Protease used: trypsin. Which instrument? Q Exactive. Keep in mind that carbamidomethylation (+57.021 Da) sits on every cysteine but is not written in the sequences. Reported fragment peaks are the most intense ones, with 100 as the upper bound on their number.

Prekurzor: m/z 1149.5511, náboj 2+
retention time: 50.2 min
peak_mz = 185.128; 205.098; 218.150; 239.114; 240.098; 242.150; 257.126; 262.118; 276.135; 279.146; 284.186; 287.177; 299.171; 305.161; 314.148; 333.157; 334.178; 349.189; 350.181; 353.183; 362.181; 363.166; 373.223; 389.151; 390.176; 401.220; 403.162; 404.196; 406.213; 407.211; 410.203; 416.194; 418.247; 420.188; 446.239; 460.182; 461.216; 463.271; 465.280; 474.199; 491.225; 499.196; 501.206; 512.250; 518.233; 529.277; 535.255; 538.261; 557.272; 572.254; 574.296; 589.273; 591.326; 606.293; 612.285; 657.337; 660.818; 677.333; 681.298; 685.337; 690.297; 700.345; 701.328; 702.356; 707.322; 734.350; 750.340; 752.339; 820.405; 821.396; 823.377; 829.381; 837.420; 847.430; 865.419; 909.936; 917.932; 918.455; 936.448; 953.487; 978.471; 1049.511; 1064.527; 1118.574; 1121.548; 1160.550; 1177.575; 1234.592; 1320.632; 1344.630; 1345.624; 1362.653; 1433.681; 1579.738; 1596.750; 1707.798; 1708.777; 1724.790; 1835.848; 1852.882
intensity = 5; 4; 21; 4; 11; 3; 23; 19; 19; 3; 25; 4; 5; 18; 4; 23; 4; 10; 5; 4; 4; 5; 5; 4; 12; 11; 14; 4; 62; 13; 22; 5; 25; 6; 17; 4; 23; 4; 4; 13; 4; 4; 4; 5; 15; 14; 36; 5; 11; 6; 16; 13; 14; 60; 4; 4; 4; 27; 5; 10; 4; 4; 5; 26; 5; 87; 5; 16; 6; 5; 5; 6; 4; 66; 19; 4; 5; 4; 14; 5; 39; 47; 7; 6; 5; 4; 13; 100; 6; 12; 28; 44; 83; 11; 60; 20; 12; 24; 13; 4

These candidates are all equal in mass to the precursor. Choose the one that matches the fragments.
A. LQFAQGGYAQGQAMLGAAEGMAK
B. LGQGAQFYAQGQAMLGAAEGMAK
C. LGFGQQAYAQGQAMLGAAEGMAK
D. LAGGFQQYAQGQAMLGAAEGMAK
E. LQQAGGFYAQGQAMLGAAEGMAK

Pick D, LAGGFQQYAQGQAMLGAAEGMAK. Matching b and y ions: 22 for A, 22 for B, 21 for C, 28 for D and 22 for E.

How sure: 99%
Interpreted peaks:
185.128 b2
205.098 GF internal
218.150 y2
242.150 b3
257.126 QQ internal
262.118 GGF internal
276.135 FQ internal
299.171 b4
314.148 QGQ internal
333.157 GFQ internal
349.189 y3
363.166 QYA internal
389.151 AEGM internal
390.176 GGFQ internal
404.196 FQQ internal
406.213 y4
418.247 a5
420.188 QQY internal
446.239 b5
461.216 GFQQ internal
491.225 QQYA internal
518.233 y5-NH3
535.255 y5
557.272 b6-NH3
574.296 b6
589.273 y6-NH3
606.293 y6
677.333 y7
685.337 b7-NH3
702.356 b7
734.350 y8
837.420 a8
847.430 y9
865.419 b8
917.932 y18-H2O²⁺
918.455 b9-H2O
936.448 b9
978.471 y10
1049.511 y11
1064.527 b10
1121.548 b11
1160.550 y12-NH3
1177.575 y12
1234.592 y13
1320.632 b13
1344.630 y14-H2O
1345.624 y14-NH3
1362.653 y14
1433.681 y15
1579.738 y16-NH3
1596.750 y16
1707.798 y17-NH3
1724.790 y17
1835.848 y18-NH3
1852.882 y18